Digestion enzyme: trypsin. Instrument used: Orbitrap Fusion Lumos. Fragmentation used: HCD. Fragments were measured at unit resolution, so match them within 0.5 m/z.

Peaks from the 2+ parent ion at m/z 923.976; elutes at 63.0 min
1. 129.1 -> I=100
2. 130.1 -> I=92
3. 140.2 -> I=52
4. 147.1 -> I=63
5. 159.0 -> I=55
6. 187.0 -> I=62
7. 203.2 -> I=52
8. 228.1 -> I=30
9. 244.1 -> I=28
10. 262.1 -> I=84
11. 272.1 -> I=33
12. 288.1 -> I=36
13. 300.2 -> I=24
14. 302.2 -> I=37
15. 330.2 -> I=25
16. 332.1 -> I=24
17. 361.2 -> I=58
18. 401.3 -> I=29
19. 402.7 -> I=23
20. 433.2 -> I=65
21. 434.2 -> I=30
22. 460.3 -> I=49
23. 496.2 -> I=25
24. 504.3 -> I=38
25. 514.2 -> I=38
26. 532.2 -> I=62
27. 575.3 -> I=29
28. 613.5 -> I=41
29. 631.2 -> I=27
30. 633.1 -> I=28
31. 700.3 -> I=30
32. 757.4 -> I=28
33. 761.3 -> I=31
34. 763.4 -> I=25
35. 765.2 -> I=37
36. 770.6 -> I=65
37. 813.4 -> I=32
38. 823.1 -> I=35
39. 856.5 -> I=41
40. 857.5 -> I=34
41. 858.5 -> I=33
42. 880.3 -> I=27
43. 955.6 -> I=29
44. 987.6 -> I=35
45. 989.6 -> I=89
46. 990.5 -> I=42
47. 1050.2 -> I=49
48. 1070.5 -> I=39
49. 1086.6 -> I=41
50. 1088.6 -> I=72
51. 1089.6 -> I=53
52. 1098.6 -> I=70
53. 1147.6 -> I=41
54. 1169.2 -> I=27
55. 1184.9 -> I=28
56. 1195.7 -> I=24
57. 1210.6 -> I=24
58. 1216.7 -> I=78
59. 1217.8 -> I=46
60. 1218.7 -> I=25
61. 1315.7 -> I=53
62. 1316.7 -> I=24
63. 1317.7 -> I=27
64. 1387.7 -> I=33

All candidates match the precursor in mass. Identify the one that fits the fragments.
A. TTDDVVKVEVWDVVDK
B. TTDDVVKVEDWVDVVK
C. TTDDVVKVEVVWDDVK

A, i.e. TTDDVVKVEVWDVVDK.

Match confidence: 99%
Interpreted peaks:
- 147.1: y1
- 262.1: y2
- 361.2: y3
- 460.3: y4
- 575.3: y5
- 761.3: y6
- 989.6: y8
- 1088.6: y9
- 1216.7: y10
- 1315.7: y11
- 823.1: y14++
- 203.2: b2
- 433.2: b4
- 532.2: b5
- 631.2: b6
- 987.6: b9
- 1086.6: b10
- 1387.7: b12
- 129.1: y1-H2O
- 244.1: y2-H2O
- 300.2: b3-H2O
- 514.2: b5-H2O
- 159.0: immonium W
- 990.5: y8 isotope
- 1089.6: y9 isotope
- 1217.8: y10 isotope
- 1316.7: y11 isotope